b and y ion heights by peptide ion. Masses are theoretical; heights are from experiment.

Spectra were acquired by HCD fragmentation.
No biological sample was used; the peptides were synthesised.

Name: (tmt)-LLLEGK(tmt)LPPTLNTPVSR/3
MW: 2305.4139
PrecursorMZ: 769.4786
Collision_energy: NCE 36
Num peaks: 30
175.119 23 y1
262.151 2 y2
343.254 34 b1
456.338 21 b2
458.272 9 y4
492.777 4 y9(2+)
541.304 23 y10(2+)
556.876 62 b6(2+)
559.320 6 y5
569.422 11 b3
613.418 89 b7(2+)
661.944 8 b8(2+)
673.363 6 y6
698.465 17 b4
755.486 8 b5
760.994 8 b10(2+)
776.475 4 y12(2+)
786.447 6 y7
804.985 21 y13(2+)
817.536 8 b11(2+)
869.507 11 y14(2+)
874.558 11 b12(2+)
925.082 8 b13(2+)
926.049 15 y15(2+)
982.591 21 y16(2+)
984.547 25 y9
1081.600 100 y10
1112.744 9 b6
1194.684 15 y11
1225.828 11 b7

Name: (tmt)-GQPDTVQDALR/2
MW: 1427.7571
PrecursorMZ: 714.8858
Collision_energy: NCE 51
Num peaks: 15
175.119 100 y1
287.192 68 b1
288.203 11 y2
359.240 55 y3
415.250 70 b2
474.267 5 y4
512.303 2 b3
602.326 2 y5
627.330 49 b4
701.394 3 y6
728.378 15 b5
802.442 6 y7
827.446 3 b6
1014.521 1 y9
1070.532 1 b8

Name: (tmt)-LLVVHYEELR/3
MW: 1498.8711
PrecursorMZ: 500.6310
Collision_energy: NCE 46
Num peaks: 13
175.119 31 y1
288.203 30 y2
343.254 71 b1
396.271 2 b5(2+)
417.246 8 y3
423.709 2 y6(2+)
456.338 100 b2
546.288 11 y4
555.407 59 b3
654.475 18 b4
709.352 23 y5
846.410 6 y6
945.479 2 y7

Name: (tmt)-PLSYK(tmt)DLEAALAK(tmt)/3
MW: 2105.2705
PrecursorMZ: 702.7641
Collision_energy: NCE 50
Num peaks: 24
327.223 13 b1
376.276 100 y1
440.307 81 b2
447.313 81 y2
524.334 6 b5(2+)
527.339 81 b3
560.397 36 y3
581.847 76 b6(2+)
631.434 26 y4
638.389 17 b7(2+)
690.402 27 b4
702.471 23 y5
702.911 45 b8(2+)
738.429 16 b9(2+)
773.948 2 b10(2+)
830.490 2 b11(2+)
831.514 10 y6
890.535 12 y12(2+)
944.598 8 y7
1047.660 4 b5
1059.625 4 y8
1162.687 15 b6
1275.771 4 b7
1404.814 5 b8

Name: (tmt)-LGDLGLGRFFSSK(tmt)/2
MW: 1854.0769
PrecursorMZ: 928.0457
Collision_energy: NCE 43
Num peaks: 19
343.254 28 b1
376.276 30 y1
400.276 12 b2
463.308 16 y2
515.303 100 b3
550.340 20 y3
614.356 4 y9(2+)
628.387 13 b4
670.898 27 y10(2+)
685.408 22 b5
697.408 13 y4
798.492 12 b6
844.477 13 y5
855.514 5 b7
1011.615 4 b8
1057.599 3 y7
1227.705 3 y9
1340.789 12 y10
1512.837 3 y12

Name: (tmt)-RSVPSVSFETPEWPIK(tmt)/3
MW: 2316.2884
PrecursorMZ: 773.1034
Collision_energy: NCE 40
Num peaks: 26
293.710 8 y3(2+)
335.216 1 b4(2+)
376.276 73 y1
378.732 8 b5(2+)
386.271 5 b1
386.750 2 y4(2+)
428.266 8 b6(2+)
471.782 21 b7(2+)
473.303 4 b2
489.360 21 y2
545.316 11 b8(2+)
572.372 6 b3
586.413 100 y3
609.838 26 b9(2+)
660.361 7 b10(2+)
756.457 7 b5
772.492 18 y4
855.525 5 b6
901.534 3 y5
942.557 12 b7
998.587 13 y6
1089.625 4 b8
1099.635 2 y7
1218.668 14 b9
1319.716 3 b10
1545.811 3 b12